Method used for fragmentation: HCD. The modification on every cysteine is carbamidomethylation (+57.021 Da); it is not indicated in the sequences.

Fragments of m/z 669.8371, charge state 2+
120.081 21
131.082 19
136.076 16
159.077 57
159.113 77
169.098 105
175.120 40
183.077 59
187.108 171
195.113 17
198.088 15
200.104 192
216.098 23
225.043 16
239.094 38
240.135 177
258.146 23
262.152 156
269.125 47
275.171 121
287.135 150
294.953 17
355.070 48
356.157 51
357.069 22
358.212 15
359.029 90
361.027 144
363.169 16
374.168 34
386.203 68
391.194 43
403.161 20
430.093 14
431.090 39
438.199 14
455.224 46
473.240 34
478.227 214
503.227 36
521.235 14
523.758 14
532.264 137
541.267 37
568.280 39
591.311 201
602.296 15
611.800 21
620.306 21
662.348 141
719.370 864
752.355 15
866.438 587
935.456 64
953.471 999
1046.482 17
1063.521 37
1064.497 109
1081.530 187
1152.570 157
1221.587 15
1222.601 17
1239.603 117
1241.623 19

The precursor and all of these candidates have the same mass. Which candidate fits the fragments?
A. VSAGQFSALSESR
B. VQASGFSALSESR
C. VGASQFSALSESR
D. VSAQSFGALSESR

D
How many b and y ions does each candidate match? 13 for A, 10 for B, 8 for C and 18 for D.

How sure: near certain, 99%
Annotated peaks:
mz,ion
175.120,y1
262.152,y2
391.194,y3
478.227,y4
591.311,y5
662.348,y6
719.370,y7
866.438,y8
953.471,y9
1081.530,y10
541.267,y10++
1152.570,y11
1239.603,y12
187.108,b2
258.146,b3
386.203,b4
473.240,b5
620.306,b6
374.168,y3-NH3
935.456,y9-H2O
1063.521,y10-H2O
1064.497,y10-NH3
532.264,y10-H2O++
1221.587,y12-H2O
169.098,b2-H2O
240.135,b3-H2O
455.224,b5-H2O
602.296,b6-H2O
159.113,a2
358.212,a4
131.082,SA-CO internal
159.077,SA internal
198.088,QS-H2O internal
200.104,AQ internal
216.098,QS internal
269.125,SAQ-H2O internal
287.135,SAQ internal
363.169,QSF internal
120.081,immonium F